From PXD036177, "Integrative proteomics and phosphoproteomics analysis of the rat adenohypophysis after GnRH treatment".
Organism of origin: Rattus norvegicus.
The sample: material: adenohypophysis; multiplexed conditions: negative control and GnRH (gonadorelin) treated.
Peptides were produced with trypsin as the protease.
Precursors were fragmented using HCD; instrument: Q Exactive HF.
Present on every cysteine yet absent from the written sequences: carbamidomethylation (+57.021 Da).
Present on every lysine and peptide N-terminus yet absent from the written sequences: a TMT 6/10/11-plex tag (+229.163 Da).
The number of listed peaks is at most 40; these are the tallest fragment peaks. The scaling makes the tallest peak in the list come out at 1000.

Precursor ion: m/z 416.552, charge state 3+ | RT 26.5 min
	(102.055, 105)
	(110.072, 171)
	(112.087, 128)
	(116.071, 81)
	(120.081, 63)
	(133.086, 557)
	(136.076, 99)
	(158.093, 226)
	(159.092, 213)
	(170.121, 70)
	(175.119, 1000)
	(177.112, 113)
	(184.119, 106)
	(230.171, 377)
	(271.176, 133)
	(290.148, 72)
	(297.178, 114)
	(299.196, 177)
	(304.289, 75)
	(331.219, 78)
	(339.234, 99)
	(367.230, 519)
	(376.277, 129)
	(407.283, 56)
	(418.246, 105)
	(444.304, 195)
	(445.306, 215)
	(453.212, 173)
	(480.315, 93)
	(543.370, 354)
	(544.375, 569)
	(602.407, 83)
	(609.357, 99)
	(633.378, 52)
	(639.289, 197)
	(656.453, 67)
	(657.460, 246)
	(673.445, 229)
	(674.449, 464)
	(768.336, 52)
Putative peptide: HLEWYDR
Match probability: 99%
Other contenders: none
PTMs: only the fixed ones; Formula: C55[13C]4H83N14[15N]O15; Order taken from the database: none
Peaks accounted for: 175.12 y1 +R, 290.15 y2 +D, 453.21 y3 +Y, 639.29 y4 +W, 768.34 y5 +E, 367.23 b1 +H, 184.12 b1²⁺, 480.32 b2 +L, 609.36 b3 +E, 158.09 y1-NH3, 339.23 a1, 102.06 imm E, 110.07 imm H, 112.09 imm R-NH3, 136.08 imm Y, 159.09 imm W, 230.17 whole tag